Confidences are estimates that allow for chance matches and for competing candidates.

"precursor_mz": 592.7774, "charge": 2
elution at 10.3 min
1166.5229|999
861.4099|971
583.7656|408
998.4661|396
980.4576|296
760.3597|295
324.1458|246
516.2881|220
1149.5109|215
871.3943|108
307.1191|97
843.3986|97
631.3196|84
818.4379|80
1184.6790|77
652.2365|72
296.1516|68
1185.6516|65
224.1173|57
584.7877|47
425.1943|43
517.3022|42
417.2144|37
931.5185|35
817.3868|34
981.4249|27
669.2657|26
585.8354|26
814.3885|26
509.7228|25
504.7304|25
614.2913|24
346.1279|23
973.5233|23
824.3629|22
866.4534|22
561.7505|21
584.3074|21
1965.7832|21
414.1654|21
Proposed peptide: WHTEDVNQR
Conf.: 99%
Molecular formula: C50H73N17O17
Precursor mass error: +2.7 ppm
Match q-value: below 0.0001
Measured neutral mass: 1183.540 Da
Order taken from the database: N7-R9
Fragment annotation: {"a2": 296.1516, "b2": 324.1458, "internal TED": 346.1279, "y3": 417.2144, "b3": 425.1943, "y4": 516.2881, "precursor-18^2+": 583.7656, "y5-17": 614.2913, "y5": 631.3196, "b5": 669.2657, "y6": 760.3597, "y7-18": 843.3986, "y7": 861.4099, "y8-18": 980.4576, "y8-17": 981.4249, "y8": 998.4661}

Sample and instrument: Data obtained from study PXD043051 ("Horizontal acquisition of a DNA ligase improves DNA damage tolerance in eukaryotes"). The sample derives from Adineta vaga. Digest: trypsin. Instrument of acquisition: timsTOF Pro.